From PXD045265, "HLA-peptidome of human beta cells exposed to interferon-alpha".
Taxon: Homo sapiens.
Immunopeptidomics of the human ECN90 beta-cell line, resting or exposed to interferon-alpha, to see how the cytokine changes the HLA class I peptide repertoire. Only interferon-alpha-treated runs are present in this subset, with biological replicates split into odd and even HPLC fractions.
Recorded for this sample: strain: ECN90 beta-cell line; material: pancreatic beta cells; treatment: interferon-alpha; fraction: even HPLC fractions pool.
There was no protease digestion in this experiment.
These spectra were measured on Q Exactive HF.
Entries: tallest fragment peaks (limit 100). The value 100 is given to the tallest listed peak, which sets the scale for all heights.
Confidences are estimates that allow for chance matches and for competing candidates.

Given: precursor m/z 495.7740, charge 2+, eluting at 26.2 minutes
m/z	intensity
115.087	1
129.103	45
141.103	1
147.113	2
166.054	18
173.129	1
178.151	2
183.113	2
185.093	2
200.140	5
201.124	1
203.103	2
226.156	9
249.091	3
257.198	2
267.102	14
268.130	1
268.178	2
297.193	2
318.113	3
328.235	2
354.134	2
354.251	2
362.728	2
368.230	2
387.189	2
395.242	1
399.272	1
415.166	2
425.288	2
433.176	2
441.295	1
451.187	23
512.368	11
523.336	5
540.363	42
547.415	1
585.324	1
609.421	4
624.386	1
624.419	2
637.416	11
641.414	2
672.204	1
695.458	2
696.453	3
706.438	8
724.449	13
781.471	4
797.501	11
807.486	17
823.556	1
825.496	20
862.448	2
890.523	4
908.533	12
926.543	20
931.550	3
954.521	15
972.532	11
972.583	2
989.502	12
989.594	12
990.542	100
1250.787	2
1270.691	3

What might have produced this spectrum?
1) KRVGVPSTM[+15.9949] (prob. 99%)

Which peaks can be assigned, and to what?
990.542 -> parent; 540.363 -> b5; 451.187 -> y4; 825.496 -> b8; 166.054 -> y1; 807.486 -> b8-H2O; 267.102 -> y2; 724.449 -> b7; 797.501 -> a8; 512.368 -> a5; 637.416 -> b6; 706.438 -> b7-H2O; 523.336 -> b5-NH3; 609.421 -> a6; 249.091 -> y2-H2O; 696.453 -> a7; 354.134 -> y3; 862.448 -> y8; 387.189 -> y4-CH4SO; 203.103 -> y2-CH4SO; 433.176 -> y4-H2O; 362.728 -> b7++; 268.178 -> b2-NH3; 441.295 -> b4